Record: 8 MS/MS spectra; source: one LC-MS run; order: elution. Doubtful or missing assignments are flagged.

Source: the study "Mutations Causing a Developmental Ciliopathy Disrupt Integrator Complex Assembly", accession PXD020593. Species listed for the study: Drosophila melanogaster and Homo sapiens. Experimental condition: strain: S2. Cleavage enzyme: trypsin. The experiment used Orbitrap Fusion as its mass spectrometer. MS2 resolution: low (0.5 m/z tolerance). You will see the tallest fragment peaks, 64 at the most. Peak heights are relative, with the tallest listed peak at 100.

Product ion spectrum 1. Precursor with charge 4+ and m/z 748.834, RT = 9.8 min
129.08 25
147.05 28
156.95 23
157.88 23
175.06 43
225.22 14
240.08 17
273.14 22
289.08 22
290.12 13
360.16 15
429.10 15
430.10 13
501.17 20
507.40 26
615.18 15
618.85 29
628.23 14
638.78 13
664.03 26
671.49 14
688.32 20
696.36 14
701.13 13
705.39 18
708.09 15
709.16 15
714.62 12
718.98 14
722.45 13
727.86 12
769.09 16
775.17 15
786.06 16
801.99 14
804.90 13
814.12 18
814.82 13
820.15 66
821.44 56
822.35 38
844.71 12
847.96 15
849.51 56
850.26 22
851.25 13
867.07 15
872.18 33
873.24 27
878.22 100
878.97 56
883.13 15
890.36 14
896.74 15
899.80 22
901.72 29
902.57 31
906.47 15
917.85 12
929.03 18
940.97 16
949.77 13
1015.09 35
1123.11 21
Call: SSNASSSQSQEEKPTSQLN[+0.9840]NHQDASSSR, 0.30; SSN[+0.9840]ASSSQSQEEKPTSQLNNHQDASSSR, 0.15; SSNASSSQ[+0.9840]SQEEKPTSQLNNHQDASSSR, 0.10; SSNASSSQSQ[+0.9840]EEKPTSQLNNHQDASSSR, 0.10
The site of the modification is ambiguous.
Neutral mass: 2991.307 Da
Ion assignments, assuming the first:
129.08 25 ?
147.05 28 a2
156.95 23 b2-18 or y1-18
157.88 23 ?
175.06 43 y1 or b2
225.22 14 ?
240.08 17 ?
273.14 22 ?
289.08 22 b3
290.12 13 ?
360.16 15 b4
429.10 15 b5-18
430.10 13 ?
501.17 20 y9^2
507.40 26 y5
615.18 15 ?
618.85 29 ?
628.23 14 ?
638.78 13 ?
664.03 26 ?
671.49 14 ?
688.32 20 ?
696.36 14 ?
701.13 13 ?
705.39 18 ?
708.09 15 ?
709.16 15 ?
714.62 12 ?
718.98 14 ?
722.45 13 ?
727.86 12 ?
769.09 16 ?
775.17 15 b15^2
786.06 16 ?
801.99 14 ?
804.90 13 ?
814.12 18 ?
814.82 13 ?
820.15 66 ?
821.44 56 ?
822.35 38 ?
844.71 12 ?
847.96 15 ?
849.51 56 y23^3
850.26 22 ?
851.25 13 ?
867.07 15 ?
872.18 33 ?
873.24 27 ?
878.22 100 ?
878.97 56 ?
883.13 15 ?
890.36 14 ?
896.74 15 ?
899.80 22 ?
901.72 29 ?
902.57 31 y25^3
906.47 15 ?
917.85 12 ?
929.03 18 ?
940.97 16 ?
949.77 13 ?
1015.09 35 y18^2
1123.11 21 ?

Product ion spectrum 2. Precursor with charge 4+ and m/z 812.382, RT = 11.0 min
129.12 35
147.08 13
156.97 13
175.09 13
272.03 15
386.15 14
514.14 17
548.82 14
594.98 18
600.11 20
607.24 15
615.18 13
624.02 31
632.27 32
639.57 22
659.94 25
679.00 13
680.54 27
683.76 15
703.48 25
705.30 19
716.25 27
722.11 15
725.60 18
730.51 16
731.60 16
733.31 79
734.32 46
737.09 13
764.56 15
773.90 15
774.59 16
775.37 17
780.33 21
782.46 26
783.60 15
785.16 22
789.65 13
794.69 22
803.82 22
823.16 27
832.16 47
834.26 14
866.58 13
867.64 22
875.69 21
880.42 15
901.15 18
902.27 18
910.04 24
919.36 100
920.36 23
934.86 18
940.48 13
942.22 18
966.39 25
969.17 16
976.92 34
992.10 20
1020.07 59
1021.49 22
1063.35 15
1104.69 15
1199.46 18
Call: KVSN[+0.9840]TASTTSHMTTTNSSNSSTTSVTTQQQK, 0.45; KVSNTASTTSHMTTTN[+0.9840]SSNSSTTSVTTQQQK, 0.15; KVSNTASTTSHMTTTNSSN[+0.9840]SSTTSVTTQQQK, 0.05
The site of the modification is ambiguous.
Neutral mass: 3245.499 Da
Ion assignments, assuming the first:
129.12 35 ?
147.08 13 y1
156.97 13 ?
175.09 13 ?
272.03 15 ?
386.15 14 ?
514.14 17 b5-17 or y4-17
548.82 14 ?
594.98 18 ?
600.11 20 ?
607.24 15 ?
615.18 13 y5-17
624.02 31 b12^2
632.27 32 y5
639.57 22 ?
659.94 25 ?
679.00 13 ?
680.54 27 b20^3
683.76 15 ?
703.48 25 ?
705.30 19 y13^2
716.25 27 y6-17
722.11 15 ?
725.60 18 ?
730.51 16 ?
731.60 16 ?
733.31 79 y6
734.32 46 y6 isotope
737.09 13 ?
764.56 15 ?
773.90 15 ?
774.59 16 ?
775.37 17 b15^2
780.33 21 ?
782.46 26 ?
783.60 15 ?
785.16 22 ?
789.65 13 ?
794.69 22 ?
803.82 22 ?
823.16 27 ?
832.16 47 b16^2 or y7
834.26 14 ?
866.58 13 ?
867.64 22 ?
875.69 21 ?
880.42 15 ?
901.15 18 ?
902.27 18 ?
910.04 24 ?
919.36 100 y8
920.36 23 y8 isotope
934.86 18 ?
940.48 13 ?
942.22 18 ?
966.39 25 ?
969.17 16 ?
976.92 34 b19^2
992.10 20 ?
1020.07 59 b20^2
1021.49 22 ?
1063.35 15 b21^2
1104.69 15 ?
1199.46 18 ?

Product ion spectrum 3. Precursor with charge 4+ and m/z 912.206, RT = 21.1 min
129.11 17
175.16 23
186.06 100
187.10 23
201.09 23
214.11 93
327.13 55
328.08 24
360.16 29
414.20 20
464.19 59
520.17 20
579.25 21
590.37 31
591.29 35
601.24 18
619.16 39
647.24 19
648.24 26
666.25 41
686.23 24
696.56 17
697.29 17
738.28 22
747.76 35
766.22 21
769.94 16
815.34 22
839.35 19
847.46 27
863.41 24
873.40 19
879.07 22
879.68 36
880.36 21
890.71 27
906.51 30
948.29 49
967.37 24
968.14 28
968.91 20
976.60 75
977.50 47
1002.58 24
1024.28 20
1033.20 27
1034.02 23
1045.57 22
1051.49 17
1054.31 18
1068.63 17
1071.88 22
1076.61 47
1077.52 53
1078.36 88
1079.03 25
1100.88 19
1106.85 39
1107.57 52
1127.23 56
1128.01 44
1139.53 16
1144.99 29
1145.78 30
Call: NVISPPEKQDANVTSLGNSSIQSLNSTSATEDGKR selected as M+1, 0.98
Theoretical neutral mass: 3643.7925 Da; Bond coverage: 12 of 34; Neutral mass: 3644.795 Da (M+1 peak)
Ion assignments:
129.11 17 ?
175.16 23 y1
186.06 100 a2
187.10 23 ?
201.09 23 ?
214.11 93 b2
327.13 55 b3
328.08 24 ?
360.16 29 y3
414.20 20 b4
464.19 59 ?
520.17 20 ?
579.25 21 ?
590.37 31 b11^2 or b6-18
591.29 35 b6-17
601.24 18 ?
619.16 39 ?
647.24 19 b12^2
648.24 26 ?
666.25 41 ?
686.23 24 ?
696.56 17 ?
697.29 17 ?
738.28 22 ?
747.76 35 b14^2 or y14^2
766.22 21 ?
769.94 16 ?
815.34 22 ?
839.35 19 ?
847.46 27 ?
863.41 24 y8
873.40 19 ?
879.07 22 ?
879.68 36 ?
880.36 21 ?
890.71 27 ?
906.51 30 ?
948.29 49 y18^2
967.37 24 y19-18^2 or b19-18^2
968.14 28 ?
968.91 20 ?
976.60 75 y19^2 or b19^2
977.50 47 ?
1002.58 24 ?
1024.28 20 ?
1033.20 27 y20^2
1034.02 23 ?
1045.57 22 y30^3
1051.49 17 y10
1054.31 18 ?
1068.63 17 ?
1071.88 22 ?
1076.61 47 y21^2 or b21^2
1077.52 53 ?
1078.36 88 ?
1079.03 25 ?
1100.88 19 ?
1106.85 39 y32^3
1107.57 52 ?
1127.23 56 y22^2
1128.01 44 ?
1139.53 16 ?
1144.99 29 ?
1145.78 30 ?

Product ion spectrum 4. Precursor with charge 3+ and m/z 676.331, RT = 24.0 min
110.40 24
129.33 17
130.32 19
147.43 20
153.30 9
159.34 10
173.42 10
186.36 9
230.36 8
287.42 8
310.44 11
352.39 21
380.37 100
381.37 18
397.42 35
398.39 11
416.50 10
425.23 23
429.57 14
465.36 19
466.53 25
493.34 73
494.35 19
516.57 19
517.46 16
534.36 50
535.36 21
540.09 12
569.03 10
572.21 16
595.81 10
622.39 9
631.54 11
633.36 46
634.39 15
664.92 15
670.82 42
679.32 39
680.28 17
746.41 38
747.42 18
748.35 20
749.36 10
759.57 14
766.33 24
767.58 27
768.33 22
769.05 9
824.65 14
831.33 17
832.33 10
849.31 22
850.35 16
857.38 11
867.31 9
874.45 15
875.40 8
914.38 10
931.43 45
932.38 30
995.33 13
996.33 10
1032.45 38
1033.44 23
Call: C[+39.9949]VHIWSTQTGQLVHSYK, 0.70
Neutral mass: 2025.971 Da
Ion assignments:
110.40 24 ?
129.33 17 ?
130.32 19 ?
147.43 20 ?
153.30 9 ?
159.34 10 ?
173.42 10 ?
186.36 9 ?
230.36 8 ?
287.42 8 ?
310.44 11 ?
352.39 21 ?
380.37 100 b3
381.37 18 b3 isotope
397.42 35 y3
398.39 11 y3 isotope
416.50 10 ?
425.23 23 ?
429.57 14 ?
465.36 19 ?
466.53 25 y8^2
493.34 73 b4
494.35 19 b4 isotope
516.57 19 ?
517.46 16 ?
534.36 50 y4
535.36 21 y4 isotope
540.09 12 ?
569.03 10 ?
572.21 16 ?
595.81 10 ?
622.39 9 ?
631.54 11 y11^2
633.36 46 y5
634.39 15 y5 isotope
664.92 15 ?
670.82 42 ?
679.32 39 b5
680.28 17 b5 isotope
746.41 38 y6
747.42 18 ?
748.35 20 b6-18
749.36 10 b6-18 isotope
759.57 14 ?
766.33 24 b6
767.58 27 ?
768.33 22 y13^2
769.05 9 ?
824.65 14 y14^2
831.33 17 ?
832.33 10 ?
849.31 22 b7-18
850.35 16 ?
857.38 11 ?
867.31 9 b7
874.45 15 y7
875.40 8 y7 isotope
914.38 10 ?
931.43 45 y8
932.38 30 y8 isotope
995.33 13 b8
996.33 10 b8 isotope
1032.45 38 y9
1033.44 23 y9 isotope

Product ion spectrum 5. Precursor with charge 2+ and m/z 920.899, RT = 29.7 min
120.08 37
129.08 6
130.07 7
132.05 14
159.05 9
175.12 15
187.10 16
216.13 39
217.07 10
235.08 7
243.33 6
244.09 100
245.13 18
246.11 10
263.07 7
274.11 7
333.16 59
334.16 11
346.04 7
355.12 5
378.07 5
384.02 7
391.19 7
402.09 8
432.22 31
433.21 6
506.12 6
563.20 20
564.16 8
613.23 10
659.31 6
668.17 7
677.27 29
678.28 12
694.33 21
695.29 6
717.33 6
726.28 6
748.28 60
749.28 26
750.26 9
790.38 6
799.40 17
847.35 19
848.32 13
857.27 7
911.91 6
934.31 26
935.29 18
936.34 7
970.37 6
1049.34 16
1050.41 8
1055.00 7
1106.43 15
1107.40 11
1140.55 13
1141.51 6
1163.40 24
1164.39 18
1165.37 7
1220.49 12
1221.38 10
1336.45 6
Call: GWFDN[+0.9840]GGGDSVANMVSAR, 0.95
Theoretical neutral mass: 1839.7846 Da; Bond coverage: 16 of 17; Neutral mass: 1839.783 Da
Ion assignments:
120.08 37 immonium F
129.08 6 ?
130.07 7 ?
132.05 14 ?
159.05 9 immonium W
175.12 15 y1
187.10 16 ?
216.13 39 a2
217.07 10 ?
235.08 7 ?
243.33 6 ?
244.09 100 b2
245.13 18 ?
246.11 10 y2
263.07 7 ?
274.11 7 ?
333.16 59 y3
334.16 11 ?
346.04 7 ?
355.12 5 ?
378.07 5 ?
384.02 7 ?
391.19 7 b3
402.09 8 ?
432.22 31 y4
433.21 6 y4 isotope
506.12 6 b4
563.20 20 y5
564.16 8 y5 isotope
613.23 10 ?
659.31 6 ?
668.17 7 y14^2
677.27 29 y6
678.28 12 ?
694.33 21 ?
695.29 6 ?
717.33 6 ?
726.28 6 ?
748.28 60 y7
749.28 26 y7 isotope
750.26 9 ?
790.38 6 y16-18^2
799.40 17 y16^2
847.35 19 y8
848.32 13 ?
857.27 7 ?
911.91 6 prec-18^2
934.31 26 y9
935.29 18 y9 isotope
936.34 7 ?
970.37 6 ?
1049.34 16 y10
1050.41 8 y10 isotope
1055.00 7 ?
1106.43 15 y11
1107.40 11 y11 isotope
1140.55 13 ?
1141.51 6 ?
1163.40 24 y12
1164.39 18 b12
1165.37 7 b12 isotope
1220.49 12 y13
1221.38 10 y13 isotope
1336.45 6 ?

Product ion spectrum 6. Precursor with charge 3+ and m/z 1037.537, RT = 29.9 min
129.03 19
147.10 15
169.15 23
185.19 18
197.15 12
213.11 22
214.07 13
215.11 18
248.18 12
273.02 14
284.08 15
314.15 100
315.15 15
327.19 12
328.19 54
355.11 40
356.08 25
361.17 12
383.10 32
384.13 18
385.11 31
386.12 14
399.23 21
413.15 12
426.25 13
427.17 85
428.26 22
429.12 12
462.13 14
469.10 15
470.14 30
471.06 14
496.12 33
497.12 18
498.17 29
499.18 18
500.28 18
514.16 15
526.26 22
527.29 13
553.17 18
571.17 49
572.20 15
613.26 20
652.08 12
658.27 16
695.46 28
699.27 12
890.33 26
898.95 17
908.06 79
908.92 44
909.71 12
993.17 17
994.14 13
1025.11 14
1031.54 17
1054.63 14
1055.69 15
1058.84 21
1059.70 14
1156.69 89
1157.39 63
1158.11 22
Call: VDVIVSGQPVMGLPAGTVPC[+57.0215]NKPLC[+57.0215]EMIK selected as M+1, 0.90
Theoretical neutral mass: 3108.5844 Da; Bond coverage: 11 of 28; Neutral mass: 3109.589 Da (M+1 peak)
Ion assignments:
129.03 19 y1-18
147.10 15 y1
169.15 23 ?
185.19 18 ?
197.15 12 ?
213.11 22 ?
214.07 13 ?
215.11 18 b2
248.18 12 ?
273.02 14 ?
284.08 15 ?
314.15 100 b3
315.15 15 ?
327.19 12 ?
328.19 54 ?
355.11 40 ?
356.08 25 ?
361.17 12 ?
383.10 32 ?
384.13 18 ?
385.11 31 ?
386.12 14 ?
399.23 21 a4
413.15 12 ?
426.25 13 ?
427.17 85 b4
428.26 22 b4 isotope
429.12 12 ?
462.13 14 ?
469.10 15 ?
470.14 30 ?
471.06 14 ?
496.12 33 ?
497.12 18 ?
498.17 29 ?
499.18 18 ?
500.28 18 ?
514.16 15 ?
526.26 22 b5
527.29 13 ?
553.17 18 ?
571.17 49 ?
572.20 15 ?
613.26 20 b6
652.08 12 ?
658.27 16 ?
695.46 28 y11^2
699.27 12 ?
890.33 26 y7
898.95 17 ?
908.06 79 y16^2
908.92 44 ?
909.71 12 ?
993.17 17 y18^2
994.14 13 ?
1025.11 14 ?
1031.54 17 ?
1054.63 14 ?
1055.69 15 ?
1058.84 21 ?
1059.70 14 ?
1156.69 89 y21^2
1157.39 63 ?
1158.11 22 ?

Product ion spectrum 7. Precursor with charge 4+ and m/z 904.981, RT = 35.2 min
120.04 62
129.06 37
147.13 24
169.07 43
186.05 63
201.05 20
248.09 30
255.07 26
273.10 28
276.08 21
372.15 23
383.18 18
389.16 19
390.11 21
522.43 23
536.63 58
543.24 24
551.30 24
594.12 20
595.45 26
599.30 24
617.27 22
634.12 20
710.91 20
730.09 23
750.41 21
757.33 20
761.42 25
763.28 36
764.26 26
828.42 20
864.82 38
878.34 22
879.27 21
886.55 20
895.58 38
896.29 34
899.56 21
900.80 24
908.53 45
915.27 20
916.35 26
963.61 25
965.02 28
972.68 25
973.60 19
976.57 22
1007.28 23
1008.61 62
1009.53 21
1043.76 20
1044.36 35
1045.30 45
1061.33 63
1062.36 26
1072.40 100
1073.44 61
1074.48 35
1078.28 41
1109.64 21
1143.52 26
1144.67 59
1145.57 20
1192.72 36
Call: GQSLNVN[+0.9840]GLVHIPGLGDFQLSQVVAPPDPYKLDK, 0.70; GQSLNVNGLVHIPGLGDFQ[+0.9840]LSQVVAPPDPYKLDK, 0.05
The site of the modification is ambiguous.
Neutral mass: 3615.895 Da
Ion assignments, assuming the first:
120.04 62 immonium F
129.06 37 y1-18
147.13 24 y1
169.07 43 ?
186.05 63 b2
201.05 20 ?
248.09 30 ?
255.07 26 b3-18
273.10 28 b3
276.08 21 ?
372.15 23 ?
383.18 18 ?
389.16 19 ?
390.11 21 ?
522.43 23 ?
536.63 58 y9^2
543.24 24 ?
551.30 24 ?
594.12 20 ?
595.45 26 ?
599.30 24 b6
617.27 22 b12^2
634.12 20 ?
710.91 20 ?
730.09 23 ?
750.41 21 ?
757.33 20 ?
761.42 25 ?
763.28 36 y6
764.26 26 ?
828.42 20 ?
864.82 38 ?
878.34 22 y7
879.27 21 ?
886.55 20 ?
895.58 38 ?
896.29 34 ?
899.56 21 y16^2
900.80 24 ?
908.53 45 ?
915.27 20 ?
916.35 26 ?
963.61 25 ?
965.02 28 ?
972.68 25 ?
973.60 19 ?
976.57 22 ?
1007.28 23 ?
1008.61 62 ?
1009.53 21 ?
1043.76 20 ?
1044.36 35 ?
1045.30 45 ?
1061.33 63 ?
1062.36 26 ?
1072.40 100 y9
1073.44 61 y9 isotope
1074.48 35 ?
1078.28 41 ?
1109.64 21 ?
1143.52 26 y10
1144.67 59 ?
1145.57 20 ?
1192.72 36 y22^2

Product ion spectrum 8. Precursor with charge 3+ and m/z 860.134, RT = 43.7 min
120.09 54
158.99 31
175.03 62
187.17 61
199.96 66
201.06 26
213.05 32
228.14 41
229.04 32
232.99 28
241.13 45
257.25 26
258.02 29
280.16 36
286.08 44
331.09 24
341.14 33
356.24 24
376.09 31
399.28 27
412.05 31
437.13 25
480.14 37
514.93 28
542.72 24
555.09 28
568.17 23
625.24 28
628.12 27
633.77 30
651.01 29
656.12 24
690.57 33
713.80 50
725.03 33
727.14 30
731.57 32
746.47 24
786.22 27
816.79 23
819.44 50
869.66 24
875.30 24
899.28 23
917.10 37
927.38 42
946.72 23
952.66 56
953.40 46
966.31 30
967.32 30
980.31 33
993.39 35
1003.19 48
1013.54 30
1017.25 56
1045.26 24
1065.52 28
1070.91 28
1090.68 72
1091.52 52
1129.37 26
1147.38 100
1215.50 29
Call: N[+0.9840]AVLFEAINLIIHSDSEPNLLVR, 0.98
Theoretical neutral mass: 2577.3803 Da; Bond coverage: 12 of 22; Neutral mass: 2577.380 Da
Ion assignments:
120.09 54 immonium F
158.99 31 a2
175.03 62 y1
187.17 61 b2
199.96 66 ?
201.06 26 ?
213.05 32 ?
228.14 41 ?
229.04 32 ?
232.99 28 ?
241.13 45 ?
257.25 26 y2-17
258.02 29 a3
280.16 36 ?
286.08 44 b3
331.09 24 ?
341.14 33 ?
356.24 24 y6^2
376.09 31 ?
399.28 27 b4
412.05 31 ?
437.13 25 ?
480.14 37 ?
514.93 28 ?
542.72 24 ?
555.09 28 ?
568.17 23 ?
625.24 28 ?
628.12 27 ?
633.77 30 y11^2
651.01 29 ?
656.12 24 ?
690.57 33 y12^2
713.80 50 ?
725.03 33 ?
727.14 30 ?
731.57 32 ?
746.47 24 b7
786.22 27 ?
816.79 23 ?
819.44 50 ?
869.66 24 ?
875.30 24 ?
899.28 23 ?
917.10 37 y16^2
927.38 42 y8
946.72 23 ?
952.66 56 y17^2
953.40 46 ?
966.31 30 ?
967.32 30 ?
980.31 33 ?
993.39 35 ?
1003.19 48 ?
1013.54 30 ?
1017.25 56 y18^2
1045.26 24 ?
1065.52 28 ?
1070.91 28 ?
1090.68 72 y19^2
1091.52 52 ?
1129.37 26 y10
1147.38 100 y20^2
1215.50 29 ?